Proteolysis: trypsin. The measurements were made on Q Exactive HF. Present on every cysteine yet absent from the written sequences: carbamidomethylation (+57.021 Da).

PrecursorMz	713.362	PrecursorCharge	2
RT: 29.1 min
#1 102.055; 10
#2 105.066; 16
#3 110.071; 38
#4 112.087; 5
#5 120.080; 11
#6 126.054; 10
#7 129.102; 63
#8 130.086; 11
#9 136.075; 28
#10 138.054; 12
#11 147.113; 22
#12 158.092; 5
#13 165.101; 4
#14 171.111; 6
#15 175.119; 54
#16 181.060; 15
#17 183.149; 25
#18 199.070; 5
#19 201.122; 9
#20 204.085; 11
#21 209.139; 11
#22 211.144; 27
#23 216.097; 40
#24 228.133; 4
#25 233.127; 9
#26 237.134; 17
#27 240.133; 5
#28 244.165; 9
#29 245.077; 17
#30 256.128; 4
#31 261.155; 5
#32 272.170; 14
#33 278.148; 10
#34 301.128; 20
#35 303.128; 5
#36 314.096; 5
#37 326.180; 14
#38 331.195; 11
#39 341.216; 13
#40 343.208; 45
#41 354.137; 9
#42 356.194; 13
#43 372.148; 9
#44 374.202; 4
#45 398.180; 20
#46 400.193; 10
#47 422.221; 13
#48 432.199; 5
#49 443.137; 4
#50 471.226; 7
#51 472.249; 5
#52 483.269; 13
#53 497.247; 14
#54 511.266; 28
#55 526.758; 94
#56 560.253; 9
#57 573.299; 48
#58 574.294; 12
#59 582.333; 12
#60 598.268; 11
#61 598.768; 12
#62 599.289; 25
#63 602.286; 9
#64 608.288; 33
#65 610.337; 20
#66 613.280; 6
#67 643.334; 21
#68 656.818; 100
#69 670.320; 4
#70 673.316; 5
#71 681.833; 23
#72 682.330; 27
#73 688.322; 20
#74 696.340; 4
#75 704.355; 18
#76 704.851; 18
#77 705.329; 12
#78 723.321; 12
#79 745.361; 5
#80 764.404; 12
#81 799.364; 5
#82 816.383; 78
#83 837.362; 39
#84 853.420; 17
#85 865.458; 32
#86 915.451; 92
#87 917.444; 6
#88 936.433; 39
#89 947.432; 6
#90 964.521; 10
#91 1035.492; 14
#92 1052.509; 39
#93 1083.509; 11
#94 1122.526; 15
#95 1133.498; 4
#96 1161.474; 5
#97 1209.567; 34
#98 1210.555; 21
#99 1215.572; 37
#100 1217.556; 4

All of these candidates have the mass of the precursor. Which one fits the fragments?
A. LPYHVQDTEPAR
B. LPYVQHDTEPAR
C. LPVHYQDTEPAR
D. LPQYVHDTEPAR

A, LPYHVQDTEPAR. Matching b and y ions: 18 for A, 14 for B, 13 for C and 11 for D.

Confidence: confident
Interpreted peaks: y1 at 175.119, y3 at 343.208, y4 at 472.249, y5 at 573.299, y6 at 688.322, y7 at 816.383, y8 at 915.451, y9 at 1052.509, y9²⁺ at 526.758, y10 at 1215.572, y10²⁺ at 608.288, y11²⁺ at 656.818, b2 at 211.144, b3 at 374.202, b4 at 511.266, b5 at 610.337, b7 at 853.420, b9 at 1083.509, y1-NH3 at 158.092, y3-NH3 at 326.180, y6-H2O at 670.320, y7-NH3 at 799.364, y9-NH3 at 1035.492, y10-H2O²⁺ at 599.289, b3-H2O at 356.194, a2 at 183.149, a4 at 483.269, prec-H2O²⁺ at 704.355, prec-NH3²⁺ at 704.851, int HV-CO at 209.139, int VQ at 228.133, int HV at 237.134, int YH at 301.128, int PYH at 398.180, int PYHV at 497.247, imm(E) at 102.055, imm(H) at 110.071, imm(R-NH3) at 112.087, imm(Y) at 136.075